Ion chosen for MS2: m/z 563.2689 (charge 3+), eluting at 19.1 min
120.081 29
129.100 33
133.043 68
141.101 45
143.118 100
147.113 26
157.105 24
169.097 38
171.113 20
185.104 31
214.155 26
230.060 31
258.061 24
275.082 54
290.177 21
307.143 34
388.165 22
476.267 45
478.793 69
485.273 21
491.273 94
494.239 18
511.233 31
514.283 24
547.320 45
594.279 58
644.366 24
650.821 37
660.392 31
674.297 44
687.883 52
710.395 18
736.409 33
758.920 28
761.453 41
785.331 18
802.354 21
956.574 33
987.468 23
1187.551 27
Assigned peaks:
147.113 → y1+
307.143 → y2+
511.233 → y4+
674.297 → y5+
802.354 → y6+
987.468 → y7+
494.239 → y7++
1187.551 → y9+
594.279 → y9++
650.821 → y10++
275.082 → b2+
388.165 → b3+
785.331 → y6-NH3+
133.043 → a1+
120.081 → immonium F
Sequence: C(+57.02)NLLAEK(+57.02)QYGFC(+57.02)K [0.90]
Modifications: carbamidomethylation on C1, carbamidomethylation on K7 and carbamidomethylation on C12
Chemical formula: C73H114N20O22S2
Calculated monoisotopic mass: 1686.7858 Da
Intensity explained: 35%
Backbone bonds with an ion: 9 of 12
Residues the ladder does not order: C1-N2, A5-E6, G10-F11

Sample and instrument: The sample is from Homo sapiens. Experimental condition: material: amniotic fluid. The digest was prepared with trypsin. Acquisition instrument: Orbitrap Exploris 480.